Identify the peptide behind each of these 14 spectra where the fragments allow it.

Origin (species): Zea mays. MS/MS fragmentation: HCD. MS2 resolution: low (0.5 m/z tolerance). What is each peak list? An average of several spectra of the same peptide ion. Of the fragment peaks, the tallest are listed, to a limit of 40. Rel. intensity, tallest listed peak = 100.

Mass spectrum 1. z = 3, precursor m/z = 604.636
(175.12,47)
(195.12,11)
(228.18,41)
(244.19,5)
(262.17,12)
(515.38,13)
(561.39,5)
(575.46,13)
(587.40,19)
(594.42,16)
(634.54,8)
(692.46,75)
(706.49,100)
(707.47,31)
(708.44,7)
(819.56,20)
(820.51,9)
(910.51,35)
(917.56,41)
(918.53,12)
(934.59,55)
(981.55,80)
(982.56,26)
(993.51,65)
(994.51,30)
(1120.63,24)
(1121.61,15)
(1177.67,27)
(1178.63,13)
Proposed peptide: RTALTYIDADGHWHR - very likely, 90%
Modifications: none | Residues whose order the peaks leave open: R1-Y6, A9-D10, H12-H14
Ion assignments:
| m/z | ion |
|---|---|
| 175.12 | y1 +R |
| 692.46 | y5 |
| 993.51 | y8 +DAD |
| 706.49 | b6 |
| 934.59 | b8 +ID |
| 1120.63 | b10 +AD |
| 1177.67 | b11 +G |
| 515.38 | a5 |
| 819.56 | b7 or b14++ |
| 707.47 | b6 isotope |
| 994.51 | y8 isotope |
| 1121.61 | b10 isotope |
| 1178.63 | b11 isotope |

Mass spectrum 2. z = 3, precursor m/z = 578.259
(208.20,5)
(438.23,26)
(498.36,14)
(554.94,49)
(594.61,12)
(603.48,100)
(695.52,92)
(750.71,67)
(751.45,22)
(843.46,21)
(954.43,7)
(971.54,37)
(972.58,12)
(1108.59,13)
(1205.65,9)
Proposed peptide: TNQPSPHQEEGHESR - very likely, 90%
Modifications: none | Residues whose order the peaks leave open: T1-Q3, P4-P6, E9-R15
Ion assignments:
| m/z | ion |
|---|---|
| 843.46 | y7 |
| 971.54 | y8 +Q |
| 1108.59 | y9 +H |
| 554.94 | y9++ |
| 695.52 | y12++ +PSP |
| 954.43 | y8-NH3 |
| 750.71 | y13-H2O++ |
| 594.61 | y10-H2O++ or b11-H2O++ |
| 603.48 | y10++ or b11++ |
| 1205.65 | y10 or b11 |
| 972.58 | y8 isotope |

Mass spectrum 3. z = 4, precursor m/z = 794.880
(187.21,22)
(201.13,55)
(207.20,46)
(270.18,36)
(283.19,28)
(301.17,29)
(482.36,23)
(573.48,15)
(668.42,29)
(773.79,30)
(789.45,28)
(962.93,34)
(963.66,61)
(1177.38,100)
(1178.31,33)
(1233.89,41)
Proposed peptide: SISFIYIGADGKPYEEGPWGFGHAGTEYK - very likely, 90%
Modifications: none | Residues whose order the peaks leave open: S1-I2, S3-Y6, G8-H23, A24-K29
Ion assignments:
| m/z | ion |
|---|---|
| 668.42 | y6 |
| 1177.38 | y22++ |
| 1233.89 | y23++ +I |
| 201.13 | b2 +SI |
| 270.18 | b3-H2O |
| 962.93 | y17++ or b18++ |

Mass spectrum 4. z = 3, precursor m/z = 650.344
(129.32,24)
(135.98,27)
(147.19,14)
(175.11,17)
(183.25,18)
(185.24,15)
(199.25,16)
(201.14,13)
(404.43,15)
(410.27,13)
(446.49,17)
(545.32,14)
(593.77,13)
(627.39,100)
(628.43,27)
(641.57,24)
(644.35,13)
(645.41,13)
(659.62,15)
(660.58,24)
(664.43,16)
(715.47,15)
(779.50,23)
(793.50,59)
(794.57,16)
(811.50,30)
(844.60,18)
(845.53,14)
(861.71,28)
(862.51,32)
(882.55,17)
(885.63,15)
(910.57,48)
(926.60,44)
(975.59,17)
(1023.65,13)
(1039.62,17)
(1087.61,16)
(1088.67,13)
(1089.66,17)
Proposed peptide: RGGAGLDPSVIFDM[Oxidation]ISVAK - near certain, 99%
Modifications: oxidation on M14 | Residues whose order the peaks leave open: R1-D7, P8-S9, M14-I15, S16-A18
Ion assignments:
| m/z | ion |
|---|---|
| 147.19 | y1 +K |
| 404.43 | y4 +SVA |
| 664.43 | y6 +M[Oxidation]I |
| 779.50 | y7 +D |
| 926.60 | y8 +F |
| 1039.62 | y9 +I |
| 627.39 | b7 |
| 811.50 | b9 +PS |
| 910.57 | b10 +V |
| 1023.65 | b11 +I |
| 201.14 | y2-NH3 |
| 793.50 | b9-H2O |
| 628.43 | b7 isotope |
| 794.57 | b9-H2O isotope |

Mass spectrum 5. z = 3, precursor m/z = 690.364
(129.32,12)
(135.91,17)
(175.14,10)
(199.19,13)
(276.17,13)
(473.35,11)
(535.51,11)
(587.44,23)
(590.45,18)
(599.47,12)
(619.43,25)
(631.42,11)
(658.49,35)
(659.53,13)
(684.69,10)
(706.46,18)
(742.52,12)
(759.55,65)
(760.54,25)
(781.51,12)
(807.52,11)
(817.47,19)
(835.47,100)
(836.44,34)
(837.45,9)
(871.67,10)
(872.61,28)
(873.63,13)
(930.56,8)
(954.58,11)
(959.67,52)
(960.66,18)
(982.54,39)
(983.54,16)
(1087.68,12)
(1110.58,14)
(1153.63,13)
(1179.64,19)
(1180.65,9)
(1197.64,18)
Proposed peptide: RFLSDSEFQSLTANGLRK - near certain, 99%
Modifications: none | Residues whose order the peaks leave open: R1-D5, S6-E7, G15-K18
Ion assignments:
| m/z | ion |
|---|---|
| 473.35 | y4 |
| 587.44 | y5 +N |
| 658.49 | y6 +A |
| 759.55 | y7 +T |
| 872.61 | y8 +L |
| 959.67 | y9 +S |
| 1087.68 | y10 +Q |
| 619.43 | b5 |
| 835.47 | b7 +SE |
| 982.54 | b8 +F |
| 1110.58 | b9 +Q |
| 1197.64 | b10 +S |
| 599.47 | b10++ |
| 535.51 | y10-H2O++ |
| 817.47 | b7-H2O |
| 1179.64 | b10-H2O |
| 590.45 | b10-H2O++ |
| 276.17 | a2 |
| 807.52 | a7 |
| 954.58 | a8 |
| 706.46 | b6 or b12++ |
| 684.69 | p-H2O+++ |
| 659.53 | y6 isotope |
| 760.54 | y7 isotope |
| 836.44 | b7 isotope |
| 873.63 | y8 isotope |
| 960.66 | y9 isotope |
| 983.54 | b8 isotope |
| 1180.65 | b10-H2O isotope |

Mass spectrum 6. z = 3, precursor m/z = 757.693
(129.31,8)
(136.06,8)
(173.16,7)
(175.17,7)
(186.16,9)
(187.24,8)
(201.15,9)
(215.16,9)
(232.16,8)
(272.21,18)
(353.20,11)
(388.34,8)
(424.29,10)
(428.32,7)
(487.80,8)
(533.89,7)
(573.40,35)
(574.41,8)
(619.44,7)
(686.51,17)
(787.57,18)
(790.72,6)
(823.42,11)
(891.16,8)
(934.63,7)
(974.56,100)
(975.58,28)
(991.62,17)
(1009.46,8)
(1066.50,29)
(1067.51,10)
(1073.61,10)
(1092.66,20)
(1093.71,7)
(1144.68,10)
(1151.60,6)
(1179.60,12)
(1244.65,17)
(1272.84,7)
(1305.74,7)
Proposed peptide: SGYRDEDGEGITGFTLGQGVGR - near certain, 99%
Modifications: none | Residues whose order the peaks leave open: S1-D7, G8-E9, G17-Q18, G19-V20
Ion assignments:
| m/z | ion |
|---|---|
| 175.17 | y1 +R |
| 232.16 | y2 +G |
| 388.34 | y4 +GV |
| 573.40 | y6 +GQ |
| 686.51 | y7 +L |
| 787.57 | y8 +T |
| 934.63 | y9 +F |
| 991.62 | y10 +G |
| 823.42 | b7 |
| 1009.46 | b9 +GE |
| 1066.50 | b10 +G |
| 533.89 | b10++ |
| 1179.60 | b11 +I |
| 215.16 | y2-NH3 |
| 974.56 | y10-NH3 |
| 1151.60 | a11 |
| 1092.66 | y11 or y21++ |
| 136.06 | imm. Y |
| 574.41 | y6 isotope |
| 975.58 | y10-NH3 isotope |
| 1067.51 | b10 isotope |

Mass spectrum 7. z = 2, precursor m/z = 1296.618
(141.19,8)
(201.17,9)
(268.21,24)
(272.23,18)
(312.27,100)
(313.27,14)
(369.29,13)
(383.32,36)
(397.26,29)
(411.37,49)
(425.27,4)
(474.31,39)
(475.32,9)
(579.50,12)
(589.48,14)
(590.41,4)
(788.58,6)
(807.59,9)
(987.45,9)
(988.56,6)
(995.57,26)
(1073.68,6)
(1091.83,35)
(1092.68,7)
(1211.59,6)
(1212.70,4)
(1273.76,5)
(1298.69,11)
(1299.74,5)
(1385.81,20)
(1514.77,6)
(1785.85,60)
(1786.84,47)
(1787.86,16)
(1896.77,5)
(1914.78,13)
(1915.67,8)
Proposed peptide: TPLVPAVEPSSESSTDC[Carbamidomethyl]FVDWLR - near certain, 99%
Modifications: carbamidomethylation on C17 | Residues whose order the peaks leave open: T1-L3, P5-A6, P9-S11, T15-D16, C17-V19, W21-R23
Ion assignments:
| m/z | ion |
|---|---|
| 474.31 | y3 +WLR |
| 589.48 | y4 +D |
| 995.57 | y7 +C[Carbamidomethyl]FV |
| 1211.59 | y9 +TD |
| 1298.69 | y10 +S |
| 1385.81 | y11 +S |
| 1514.77 | y12 +E |
| 1785.85 | y15 +PSS |
| 1914.78 | y16 +E |
| 1091.83 | y19++ +PAV |
| 312.27 | b3 +TPL |
| 411.37 | b4 +V |
| 579.50 | b6 +PA |
| 807.59 | b8 +VE |
| 1896.77 | y16-H2O |
| 383.32 | a4 |
| 475.32 | y3 isotope |
| 590.41 | y4 isotope |
| 1212.70 | y9 isotope |
| 1299.74 | y10 isotope |
| 1786.84 | y15 isotope |
| 1915.67 | y16 isotope |

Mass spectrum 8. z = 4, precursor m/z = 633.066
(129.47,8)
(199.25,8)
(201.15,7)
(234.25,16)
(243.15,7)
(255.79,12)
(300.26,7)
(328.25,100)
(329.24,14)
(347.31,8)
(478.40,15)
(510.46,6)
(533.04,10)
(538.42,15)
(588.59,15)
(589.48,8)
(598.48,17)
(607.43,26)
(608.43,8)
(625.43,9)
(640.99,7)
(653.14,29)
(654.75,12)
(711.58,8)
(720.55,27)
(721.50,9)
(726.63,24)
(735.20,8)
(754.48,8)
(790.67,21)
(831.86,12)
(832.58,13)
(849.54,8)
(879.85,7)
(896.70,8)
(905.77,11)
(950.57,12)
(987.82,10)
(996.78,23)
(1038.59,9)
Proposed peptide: RGNPLSEQGVHEFQTEIEMLSK - near certain, 99%
Modifications: none | Residues whose order the peaks leave open: R1-N3, P4-L5, Q8-V10, S21-K22
Ion assignments:
| m/z | ion |
|---|---|
| 234.25 | y2 +SK |
| 347.31 | y3 +L |
| 478.40 | y4 +M |
| 607.43 | y5 +E |
| 720.55 | y6 +I |
| 849.54 | y7 +E |
| 950.57 | y8 +T |
| 996.78 | y17++ |
| 328.25 | b3 +RGN |
| 538.42 | b5 +PL |
| 625.43 | b6 +S |
| 754.48 | b7 +E |
| 1038.59 | b10 +QGV |
| 588.59 | b11++ +H |
| 653.14 | b12++ +E |
| 726.63 | b13++ +F |
| 790.67 | b14++ +Q |
| 905.77 | b16++ +TE |
| 896.70 | b16-H2O++ |
| 300.26 | a3 |
| 510.46 | a5 |
| 721.50 | y6 isotope |

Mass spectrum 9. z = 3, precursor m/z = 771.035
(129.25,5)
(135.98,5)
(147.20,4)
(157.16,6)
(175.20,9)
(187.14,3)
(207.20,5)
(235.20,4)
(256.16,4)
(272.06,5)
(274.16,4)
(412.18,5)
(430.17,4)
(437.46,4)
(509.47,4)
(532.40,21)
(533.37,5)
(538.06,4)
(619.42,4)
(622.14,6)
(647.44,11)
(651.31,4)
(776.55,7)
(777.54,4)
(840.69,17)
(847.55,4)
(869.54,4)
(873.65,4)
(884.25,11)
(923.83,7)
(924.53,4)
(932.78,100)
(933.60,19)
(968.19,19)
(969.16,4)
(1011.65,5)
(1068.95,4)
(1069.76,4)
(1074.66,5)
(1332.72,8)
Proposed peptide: SSN[Deamidated]SAPSPARPALGSGPEN[Deamidated]GSGGVR - near certain, 99%
Modifications: deamidation on N3 and deamidation on N19 | Residues whose order the peaks leave open: S1-N3, P8-L13, S15-G16, G20-G23, V24-R25
Ion assignments:
| m/z | ion |
|---|---|
| 274.16 | y2 +VR |
| 532.40 | y6 |
| 647.44 | y7 +N[Deamidated] |
| 776.55 | y8 +E |
| 873.65 | y9 +P |
| 437.46 | y9++ |
| 509.47 | y11++ +SG |
| 1074.66 | y12 +G |
| 538.06 | y12++ |
| 840.69 | y18++ |
| 884.25 | y19++ +S |
| 932.78 | y20++ +P |
| 968.19 | y21++ +A |
| 1011.65 | y22++ +S |
| 619.42 | b13++ |
| 430.17 | b5-H2O |
| 147.20 | a2 |
| 175.20 | y1 or b2 |
| 533.37 | y6 isotope |
| 777.54 | y8 isotope |

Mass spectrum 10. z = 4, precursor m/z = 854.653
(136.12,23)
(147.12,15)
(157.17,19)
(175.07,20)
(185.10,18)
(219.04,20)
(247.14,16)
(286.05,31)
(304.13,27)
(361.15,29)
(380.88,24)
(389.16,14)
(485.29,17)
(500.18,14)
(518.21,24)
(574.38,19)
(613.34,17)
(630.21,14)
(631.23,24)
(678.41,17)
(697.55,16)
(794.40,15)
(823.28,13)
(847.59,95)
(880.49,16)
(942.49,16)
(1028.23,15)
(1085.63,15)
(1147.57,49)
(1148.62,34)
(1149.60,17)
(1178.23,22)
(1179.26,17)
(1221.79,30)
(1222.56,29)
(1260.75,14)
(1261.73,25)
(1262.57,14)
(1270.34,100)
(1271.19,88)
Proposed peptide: SSEIN[Deamidated]VM[Oxidation]VPSGGADGDWVEHALPQQYIHSFK - toss-up, 60%; or SSEINVM[Oxidation]VPSGGADGDWVEHALPQQ[Deamidated]YIHSFK - long shot, 20%; or SSEINVM[Oxidation]VPSGGADGDWVEHALPQ[Deamidated]QYIHSFK - long shot, 20%
Too few site-determining ions to place the modification firmly.
Ion assignments (top candidate):
| m/z | ion |
|---|---|
| 147.12 | y1 +K |
| 518.21 | y4 +HSF |
| 794.40 | y6 +YI |
| 1147.57 | y9 +PQQ |
| 574.38 | y9++ |
| 1260.75 | y10 +L |
| 1028.23 | y17++ |
| 1085.63 | y18++ +D |
| 1178.23 | y21++ +GGA |
| 1221.79 | y22++ +S |
| 1270.34 | y23++ +P |
| 175.07 | b2 +SS |
| 304.13 | b3 +E |
| 500.18 | y4-H2O |
| 286.05 | b3-H2O |
| 389.16 | a4 |
| 613.34 | y5-H2O or b6-H2O |
| 631.23 | y5 or b6 |
| 136.12 | imm. Y |
| 1148.62 | y9 isotope |

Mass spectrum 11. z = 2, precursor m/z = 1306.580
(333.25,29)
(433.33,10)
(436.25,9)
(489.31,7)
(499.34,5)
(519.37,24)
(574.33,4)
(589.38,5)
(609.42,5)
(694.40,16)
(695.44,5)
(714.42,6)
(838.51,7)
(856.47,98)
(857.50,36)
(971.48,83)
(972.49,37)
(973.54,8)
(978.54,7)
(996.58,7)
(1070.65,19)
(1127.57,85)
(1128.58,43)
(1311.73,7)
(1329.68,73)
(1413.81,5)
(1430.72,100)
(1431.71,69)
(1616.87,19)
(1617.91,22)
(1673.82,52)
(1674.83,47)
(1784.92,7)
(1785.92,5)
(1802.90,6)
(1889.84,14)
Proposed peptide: TSYTVGDSQGWTTTGVDYSSWASR - very likely, 90%
Modifications: none | Residues whose order the peaks leave open: T1-G6, D7-Q9, Y18-S20, A22-R24
Ion assignments:
| m/z | ion |
|---|---|
| 333.25 | y3 +ASR |
| 519.37 | y4 +W |
| 856.47 | y7 +YSS |
| 971.48 | y8 +D |
| 1070.65 | y9 +V |
| 1127.57 | y10 +G |
| 1329.68 | y12 +TT |
| 1430.72 | y13 +T |
| 1616.87 | y14 +W |
| 1673.82 | y15 +G |
| 609.42 | b6 |
| 996.58 | b10 |
| 589.38 | y5-NH3 |
| 838.51 | y7-H2O |
| 1311.73 | y12-H2O |
| 1413.81 | y13-NH3 |
| 1784.92 | y16-NH3 |
| 436.25 | b4-NH3 |
| 978.54 | b10-H2O |
| 857.50 | y7 isotope |
| 972.49 | y8 isotope |
| 1128.58 | y10 isotope |
| 1431.71 | y13 isotope |
| 1617.91 | y14 isotope |
| 1674.83 | y15 isotope |
| 1785.92 | y16-NH3 isotope |

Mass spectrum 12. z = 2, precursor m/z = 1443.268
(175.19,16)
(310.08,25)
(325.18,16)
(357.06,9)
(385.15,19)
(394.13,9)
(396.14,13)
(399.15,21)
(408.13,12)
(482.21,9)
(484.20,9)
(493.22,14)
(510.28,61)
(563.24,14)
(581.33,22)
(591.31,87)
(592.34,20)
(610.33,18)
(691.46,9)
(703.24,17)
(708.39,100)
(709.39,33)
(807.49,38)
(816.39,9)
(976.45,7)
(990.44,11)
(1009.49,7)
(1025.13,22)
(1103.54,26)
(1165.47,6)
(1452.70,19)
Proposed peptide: VPILSVVVPVLTTDSFDWTISSEGPAR - very likely, 90%
Modifications: none | Residues whose order the peaks leave open: V1-I3, L4-S5, P9-D14, S15-D17, W18-T19, S21-A26
Ion assignments:
| m/z | ion |
|---|---|
| 175.19 | y1 +R |
| 703.24 | y7 |
| 816.39 | y8 +I |
| 1103.54 | y10 +WT |
| 1452.70 | y13 +SFD |
| 310.08 | b3 +VPI |
| 510.28 | b5 +LS |
| 708.39 | b7 +VV |
| 807.49 | b8 +V |
| 325.18 | y3-H2O |
| 493.22 | b5-NH3 |
| 591.31 | b6-H2O |
| 482.21 | a5 |
| 581.33 | a6 |
| 592.34 | b6-H2O isotope |
| 709.39 | b7 isotope |

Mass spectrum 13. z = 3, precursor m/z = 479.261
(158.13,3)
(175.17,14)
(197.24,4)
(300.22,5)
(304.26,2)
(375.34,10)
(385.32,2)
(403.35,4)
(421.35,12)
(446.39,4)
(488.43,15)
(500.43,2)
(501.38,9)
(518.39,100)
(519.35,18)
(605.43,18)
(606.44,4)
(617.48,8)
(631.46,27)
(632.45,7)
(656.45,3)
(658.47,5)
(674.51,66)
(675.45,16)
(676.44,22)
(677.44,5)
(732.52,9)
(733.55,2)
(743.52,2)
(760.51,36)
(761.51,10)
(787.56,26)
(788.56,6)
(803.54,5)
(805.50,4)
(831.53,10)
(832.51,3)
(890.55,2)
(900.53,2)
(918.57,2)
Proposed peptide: RFVDLEASPVFR - near certain, 99%
Modifications: none | Residues whose order the peaks leave open: R1-L5, S8-P9, V10-F11
Ion assignments:
| m/z | ion |
|---|---|
| 175.17 | y1 +R |
| 421.35 | y3 +VF |
| 605.43 | y5 +SP |
| 676.44 | y6 +A |
| 805.50 | y7 +E |
| 760.51 | b6 |
| 831.53 | b7 +A |
| 158.13 | y1-NH3 |
| 658.47 | y6-H2O |
| 385.32 | b3-H2O |
| 743.52 | b6-NH3 |
| 375.34 | a3 |
| 732.52 | a6 |
| 501.38 | b4-NH3 or y4-NH3 |
| 518.39 | y4 or b4 |
| 631.46 | b5 or b11++ |
| 606.44 | y5 isotope |
| 677.44 | y6 isotope |
| 761.51 | b6 isotope |
| 832.51 | b7 isotope |

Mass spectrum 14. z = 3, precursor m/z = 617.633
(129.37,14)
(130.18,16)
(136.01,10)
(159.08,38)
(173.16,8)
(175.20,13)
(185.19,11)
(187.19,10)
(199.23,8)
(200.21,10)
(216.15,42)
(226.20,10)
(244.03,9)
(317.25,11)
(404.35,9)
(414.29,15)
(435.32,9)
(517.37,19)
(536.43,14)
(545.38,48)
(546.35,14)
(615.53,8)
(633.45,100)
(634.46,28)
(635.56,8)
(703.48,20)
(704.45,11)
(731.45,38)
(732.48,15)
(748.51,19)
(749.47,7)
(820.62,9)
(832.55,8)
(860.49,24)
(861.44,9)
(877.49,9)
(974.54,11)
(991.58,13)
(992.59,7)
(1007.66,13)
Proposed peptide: RGSLMWENEDPTLFR - near certain, 99%
Modifications: none | Residues whose order the peaks leave open: R1-L4, L13-F14
Ion assignments:
| m/z | ion |
|---|---|
| 175.20 | y1 +R |
| 435.32 | y3 +LF |
| 536.43 | y4 +T |
| 633.45 | y5 +P |
| 317.25 | y5++ |
| 748.51 | y6 +D |
| 877.49 | y7 +E |
| 991.58 | y8 +N |
| 414.29 | b4 |
| 545.38 | b5 +M |
| 731.45 | b6 +W |
| 860.49 | b7 +E |
| 974.54 | b8 +N |
| 615.53 | y5-H2O |
| 517.37 | a5 |
| 703.48 | a6 |
| 159.08 | imm. W |
| 546.35 | b5 isotope |
| 634.46 | y5 isotope |
| 732.48 | b6 isotope |
| 749.47 | y6 isotope |
| 861.44 | b7 isotope |
| 992.59 | y8 isotope |